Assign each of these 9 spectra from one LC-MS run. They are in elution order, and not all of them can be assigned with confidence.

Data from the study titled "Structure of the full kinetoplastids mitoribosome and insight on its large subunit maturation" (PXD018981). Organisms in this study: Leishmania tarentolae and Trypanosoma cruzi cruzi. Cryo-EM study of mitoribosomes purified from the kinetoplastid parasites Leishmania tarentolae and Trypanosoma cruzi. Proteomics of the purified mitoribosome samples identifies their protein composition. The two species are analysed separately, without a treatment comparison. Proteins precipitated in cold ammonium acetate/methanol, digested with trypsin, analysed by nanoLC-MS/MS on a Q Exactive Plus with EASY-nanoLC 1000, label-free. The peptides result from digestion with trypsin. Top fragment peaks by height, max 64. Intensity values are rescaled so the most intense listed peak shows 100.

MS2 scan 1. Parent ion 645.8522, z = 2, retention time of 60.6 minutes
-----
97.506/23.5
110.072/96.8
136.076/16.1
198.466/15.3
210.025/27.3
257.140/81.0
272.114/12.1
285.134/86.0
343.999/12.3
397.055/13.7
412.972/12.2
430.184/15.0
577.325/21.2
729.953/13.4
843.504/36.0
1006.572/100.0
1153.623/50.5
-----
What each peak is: [(843.504, "y_7"), (1006.572, "y_8"), (1153.623, "y_9"), (577.325, "y_9(2+)"), (285.134, "b_2"), (430.184, "b_3-H2O"), (257.140, "a_2"), (110.072, "H immonium"), (136.076, "Y immonium")]
Candidate: HFYAQEKLVR, 90%
Error: +1.4 ppm

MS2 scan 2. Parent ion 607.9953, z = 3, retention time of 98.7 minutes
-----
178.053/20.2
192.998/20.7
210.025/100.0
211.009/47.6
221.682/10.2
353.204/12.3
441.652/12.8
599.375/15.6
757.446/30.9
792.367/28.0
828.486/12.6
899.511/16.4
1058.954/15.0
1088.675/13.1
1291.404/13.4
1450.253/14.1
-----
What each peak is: [(599.375, "y_5"), (757.446, "y_7"), (828.486, "y_8"), (899.511, "y_9"), (792.367, "b_7-H2O")]
Candidate: EQHQSLSLAASAPELIK, 90%
Error: +0.5 ppm

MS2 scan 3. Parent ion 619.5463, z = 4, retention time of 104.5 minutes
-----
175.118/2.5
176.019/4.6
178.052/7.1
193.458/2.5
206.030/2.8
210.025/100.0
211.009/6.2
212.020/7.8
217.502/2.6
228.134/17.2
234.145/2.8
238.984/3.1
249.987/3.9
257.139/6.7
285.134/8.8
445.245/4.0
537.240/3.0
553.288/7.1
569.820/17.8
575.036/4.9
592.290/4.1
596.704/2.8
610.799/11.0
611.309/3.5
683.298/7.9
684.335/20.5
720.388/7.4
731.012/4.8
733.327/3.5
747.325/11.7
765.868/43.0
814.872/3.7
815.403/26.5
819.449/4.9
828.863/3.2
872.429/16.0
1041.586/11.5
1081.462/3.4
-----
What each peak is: [(234.145, "y_2"), (592.290, "y_5"), (720.388, "y_6"), (819.449, "y_7"), (731.012, "y_18(3+)"), (285.134, "b_2"), (537.240, "b_9(2+)"), (683.298, "b_11(2+)"), (747.325, "b_12(2+)"), (828.863, "b_13(2+)"), (445.245, "y_4-H2O"), (611.309, "y_10-H2O(2+)"), (872.429, "y_14-NH3(2+)"), (257.139, "a_2")]
Candidate: HFTAEERAMYEQYVKEQTSK, 90%
Error: +1.0 ppm

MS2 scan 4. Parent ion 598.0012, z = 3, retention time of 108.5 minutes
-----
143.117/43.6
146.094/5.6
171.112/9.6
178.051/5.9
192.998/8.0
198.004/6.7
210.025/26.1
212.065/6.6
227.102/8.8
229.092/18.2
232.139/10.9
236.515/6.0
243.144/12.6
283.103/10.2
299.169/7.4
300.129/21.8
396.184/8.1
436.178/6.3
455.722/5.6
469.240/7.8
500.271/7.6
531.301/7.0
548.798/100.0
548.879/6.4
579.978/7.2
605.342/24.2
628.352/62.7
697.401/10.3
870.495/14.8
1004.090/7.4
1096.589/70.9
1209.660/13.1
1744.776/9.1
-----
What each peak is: [(232.139, "y_2"), (531.301, "y_4"), (628.352, "y_5"), (870.495, "y_7"), (500.271, "y_8(2+)"), (1096.589, "y_9"), (548.798, "y_9(2+)"), (1209.660, "y_10"), (605.342, "y_10(2+)"), (697.401, "y_12(2+)"), (171.112, "b_2"), (143.117, "a_2"), (227.102, "internal-PE"), (229.092, "internal-NN"), (243.144, "internal-NK"), (299.169, "internal-NAL"), (300.129, "internal-NNA"), (469.240, "internal-PENK")]
Candidate: GINNALLPENKPWLGR, 99%
Error: +1.5 ppm

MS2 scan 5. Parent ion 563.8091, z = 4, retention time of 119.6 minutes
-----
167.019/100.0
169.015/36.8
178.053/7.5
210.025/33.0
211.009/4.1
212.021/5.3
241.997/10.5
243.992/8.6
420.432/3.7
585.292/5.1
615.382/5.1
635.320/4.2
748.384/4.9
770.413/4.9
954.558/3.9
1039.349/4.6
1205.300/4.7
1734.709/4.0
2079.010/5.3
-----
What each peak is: [(615.382, "y_5"), (585.292, "b_9(2+)"), (748.384, "b_12(2+)")]
Candidate: TEREVRWPDVINAAVQIQK, 60% / something else, 40%

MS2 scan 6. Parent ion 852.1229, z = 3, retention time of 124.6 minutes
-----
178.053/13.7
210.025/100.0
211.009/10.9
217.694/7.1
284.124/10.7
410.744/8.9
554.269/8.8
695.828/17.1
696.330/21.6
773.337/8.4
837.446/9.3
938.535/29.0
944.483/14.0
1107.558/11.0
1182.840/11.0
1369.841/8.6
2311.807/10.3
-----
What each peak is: [(938.535, "y_9"), (944.483, "b_8"), (1107.558, "b_9"), (554.269, "b_9(2+)"), (695.828, "b_12(2+)"), (284.124, "internal-PAD"), (696.330, "b_12(2+) isotope")]
Candidate: FLTRTGHMYPADILPLNPEAVAK, 60% / something else, 40%

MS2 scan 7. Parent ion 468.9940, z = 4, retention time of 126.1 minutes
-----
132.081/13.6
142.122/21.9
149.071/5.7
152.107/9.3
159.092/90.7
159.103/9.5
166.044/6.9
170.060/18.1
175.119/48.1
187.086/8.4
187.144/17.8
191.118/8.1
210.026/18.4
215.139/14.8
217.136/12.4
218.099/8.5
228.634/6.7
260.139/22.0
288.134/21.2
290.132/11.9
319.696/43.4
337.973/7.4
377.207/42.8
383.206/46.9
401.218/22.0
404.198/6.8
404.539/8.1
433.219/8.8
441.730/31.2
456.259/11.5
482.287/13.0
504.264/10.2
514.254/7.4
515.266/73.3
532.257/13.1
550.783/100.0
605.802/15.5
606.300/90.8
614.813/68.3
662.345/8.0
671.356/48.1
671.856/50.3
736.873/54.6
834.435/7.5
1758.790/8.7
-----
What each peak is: [(175.119, "y_1"), (482.287, "y_4"), (319.696, "y_5(2+)"), (377.207, "y_6(2+)"), (441.730, "y_7(2+)"), (515.266, "y_8(2+)"), (550.783, "y_9(2+)"), (614.813, "y_10(2+)"), (671.356, "y_11(2+)"), (736.873, "y_12(2+)"), (215.139, "b_2"), (401.218, "b_3"), (532.257, "b_4"), (433.219, "y_7-NH3(2+)"), (605.802, "y_10-H2O(2+)"), (606.300, "y_10-NH3(2+)"), (662.345, "y_11-H2O(2+)"), (383.206, "b_3-H2O"), (187.144, "a_2"), (504.264, "a_4"), (260.139, "internal-TW-CO"), (288.134, "internal-TW"), (159.092, "W immonium"), (671.856, "y_11(2+) isotope")]
Candidate: LTWMIQAFEDRGHLR, 99%
Error: +0.2 ppm

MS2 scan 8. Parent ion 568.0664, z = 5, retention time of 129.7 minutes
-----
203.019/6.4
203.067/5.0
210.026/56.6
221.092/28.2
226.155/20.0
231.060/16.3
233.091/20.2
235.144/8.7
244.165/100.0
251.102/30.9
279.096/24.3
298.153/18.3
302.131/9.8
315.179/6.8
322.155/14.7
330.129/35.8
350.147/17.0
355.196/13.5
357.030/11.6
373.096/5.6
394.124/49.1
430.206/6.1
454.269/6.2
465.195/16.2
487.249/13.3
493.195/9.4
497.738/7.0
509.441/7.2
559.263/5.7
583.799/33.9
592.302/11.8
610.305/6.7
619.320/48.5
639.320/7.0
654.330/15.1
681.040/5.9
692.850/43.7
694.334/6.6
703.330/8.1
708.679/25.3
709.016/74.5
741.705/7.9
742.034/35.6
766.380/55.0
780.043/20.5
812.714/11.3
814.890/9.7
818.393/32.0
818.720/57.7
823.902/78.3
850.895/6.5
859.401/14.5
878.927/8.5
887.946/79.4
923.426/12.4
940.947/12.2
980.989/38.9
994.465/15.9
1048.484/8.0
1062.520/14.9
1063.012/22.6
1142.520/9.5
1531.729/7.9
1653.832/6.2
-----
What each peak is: [(244.165, "y_2"), (487.249, "y_4"), (583.799, "y_10(2+)"), (619.320, "y_11(2+)"), (692.850, "y_12(2+)"), (766.380, "y_13(2+)"), (823.902, "y_14(2+)"), (887.946, "y_15(2+)"), (592.302, "y_15(3+)"), (980.989, "y_16(2+)"), (654.330, "y_16(3+)"), (1062.520, "y_17(2+)"), (708.679, "y_17(3+)"), (741.705, "y_18(3+)"), (780.043, "y_19(3+)"), (818.393, "y_20(3+)"), (221.092, "b_2"), (226.155, "y_2-H2O"), (355.196, "y_3-H2O"), (610.305, "y_11-H2O(2+)"), (814.890, "y_14-H2O(2+)"), (203.067, "internal-DD-CO"), (231.060, "internal-DD"), (251.102, "internal-YD-CO"), (279.096, "internal-YD"), (315.179, "internal-WK"), (322.155, "internal-YW-CO"), (330.129, "internal-DDV"), (350.147, "internal-YW"), (394.124, "internal-YDD"), (430.206, "internal-WKD"), (493.195, "internal-YDDV"), (818.720, "y_20(3+) isotope"), (1063.012, "y_17(2+) isotope")]
Candidate: GYYDDVYWKDFFAGSREHLNEPK, 99%
Error: +1.0 ppm

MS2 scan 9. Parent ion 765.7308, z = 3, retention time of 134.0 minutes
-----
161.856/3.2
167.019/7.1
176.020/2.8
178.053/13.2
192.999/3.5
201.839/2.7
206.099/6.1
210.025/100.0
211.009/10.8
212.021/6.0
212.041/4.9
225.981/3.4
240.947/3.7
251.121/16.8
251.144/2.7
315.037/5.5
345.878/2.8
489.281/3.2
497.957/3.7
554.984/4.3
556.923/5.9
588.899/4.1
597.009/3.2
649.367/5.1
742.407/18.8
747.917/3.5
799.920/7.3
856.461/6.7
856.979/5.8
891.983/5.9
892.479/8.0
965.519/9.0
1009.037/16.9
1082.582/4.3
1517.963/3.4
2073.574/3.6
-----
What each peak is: [(649.367, "y_12(2+)"), (742.407, "y_13(2+)"), (799.920, "y_14(2+)"), (856.461, "y_15(2+)"), (891.983, "y_16(2+)"), (965.519, "y_17(2+)"), (1009.037, "y_18(2+)"), (1082.582, "y_19(2+)"), (251.121, "a_2"), (892.479, "y_16(2+) isotope")]
Candidate: MFSFALDWQSAPVNRLSVAR, 90%
Error: +3.3 ppm